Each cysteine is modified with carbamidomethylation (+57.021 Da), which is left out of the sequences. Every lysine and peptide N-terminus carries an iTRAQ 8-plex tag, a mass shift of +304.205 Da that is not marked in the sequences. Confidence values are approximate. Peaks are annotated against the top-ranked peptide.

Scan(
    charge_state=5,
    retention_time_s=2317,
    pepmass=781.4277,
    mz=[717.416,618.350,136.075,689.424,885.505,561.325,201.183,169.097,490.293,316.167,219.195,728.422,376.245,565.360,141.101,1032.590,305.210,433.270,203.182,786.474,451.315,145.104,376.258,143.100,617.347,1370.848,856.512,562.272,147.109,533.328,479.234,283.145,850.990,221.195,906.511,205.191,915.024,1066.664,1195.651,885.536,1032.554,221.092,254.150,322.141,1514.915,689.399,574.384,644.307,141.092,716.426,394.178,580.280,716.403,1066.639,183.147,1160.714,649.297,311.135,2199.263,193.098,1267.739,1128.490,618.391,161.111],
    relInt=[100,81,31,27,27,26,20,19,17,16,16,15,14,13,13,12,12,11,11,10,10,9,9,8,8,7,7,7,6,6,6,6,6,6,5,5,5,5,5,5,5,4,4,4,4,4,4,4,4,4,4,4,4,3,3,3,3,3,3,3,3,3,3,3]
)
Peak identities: 451.32 y1 +K | 565.36 y2 +N | 728.42 y3 +Y | 1160.71 y4 +K | 1370.85 y6 +PI | 1514.92 y8 +GS | 786.47 y9^2 +G | 850.99 y10^2 +E | 915.02 y11^2 +Q | 2199.26 y15 | 376.25 b1 +A | 433.27 b2 +G | 490.29 b3 +G | 561.33 b4 +A | 618.35 b5 +G | 717.42 b6 +V | 885.51 b8 +PA | 1032.59 b9 +F | 1195.65 b10 +Y | 906.51 y11-NH3^2 | 689.42 a6 | 141.10 internal PA-CO | 169.10 internal PA | 193.10 internal GY-CO | 221.09 internal GY | 254.15 internal GVP | 316.17 internal PAF | 322.14 internal TGY | 136.08 immonium Y | 305.21 whole tag
ID: AGGAGVPAFYTSTGYGTLVQEGGSPIKYNK - 99%
Modifications: only the fixed ones | Explained intensity: 72% | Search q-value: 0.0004 | Organism: Mus musculus | Measured neutral mass: 3902.102 Da

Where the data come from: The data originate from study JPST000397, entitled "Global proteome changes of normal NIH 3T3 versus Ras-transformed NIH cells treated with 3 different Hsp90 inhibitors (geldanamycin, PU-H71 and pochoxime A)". The sample was obtained from Mus musculus. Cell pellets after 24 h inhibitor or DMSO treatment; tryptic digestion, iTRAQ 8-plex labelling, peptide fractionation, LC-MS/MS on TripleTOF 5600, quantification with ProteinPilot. Conditions of this sample: material: cultured fibroblast cells; time: 24 h treatment; medium: DMEM with 10% fetal bovine serum; mixed in run: normal NIH-3T3 and Ras-transformed NIH-3T3 cells treated with vehicle (DMSO), geldanamycin, PU-H71 or pochoxime A. Enzyme: trypsin. Tandem mass spectra were obtained on TripleTOF 5600.